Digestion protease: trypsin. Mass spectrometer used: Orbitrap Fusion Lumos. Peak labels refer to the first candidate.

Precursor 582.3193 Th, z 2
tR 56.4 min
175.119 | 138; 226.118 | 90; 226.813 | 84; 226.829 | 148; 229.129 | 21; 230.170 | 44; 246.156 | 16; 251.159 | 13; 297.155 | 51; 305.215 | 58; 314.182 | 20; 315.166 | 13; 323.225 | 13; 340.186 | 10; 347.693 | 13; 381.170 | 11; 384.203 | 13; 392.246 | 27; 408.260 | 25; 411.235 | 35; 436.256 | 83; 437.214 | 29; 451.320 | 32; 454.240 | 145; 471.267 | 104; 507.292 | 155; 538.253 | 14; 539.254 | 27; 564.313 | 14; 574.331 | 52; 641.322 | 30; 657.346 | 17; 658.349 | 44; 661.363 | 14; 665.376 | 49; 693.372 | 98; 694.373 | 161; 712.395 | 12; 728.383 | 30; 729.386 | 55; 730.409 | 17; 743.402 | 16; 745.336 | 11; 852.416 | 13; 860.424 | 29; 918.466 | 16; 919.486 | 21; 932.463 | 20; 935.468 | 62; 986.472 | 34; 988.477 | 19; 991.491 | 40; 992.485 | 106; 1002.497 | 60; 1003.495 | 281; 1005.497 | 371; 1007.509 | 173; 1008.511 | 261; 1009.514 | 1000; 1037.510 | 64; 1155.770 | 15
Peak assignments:
175.119 → y1+ +R
246.156 → y2+ +A
471.267 → y4+ +PQ
657.346 → y5+ +W
728.383 → y6+ +A
436.256 → b1+ +(tmtpro)-M
507.292 → b2+ +A
693.372 → b3+ +W
229.129 → y2-NH3+
454.240 → y4-NH3+
408.260 → a1+
665.376 → a3+
305.215 → intact tag
Call: (tmtpro)-MAWPQAR
Confidence: 0.99
Alternatives: nothing close
PTMs: a TMTpro tag on the N-terminus | Chemical formula: C46[13C]7H83N13[15N]2O12S | Theoretical neutral mass: 1162.6242 Da | Matched intensity: 20% | Bond coverage: 5 of 6 | Precursor neutral mass: 1162.624 Da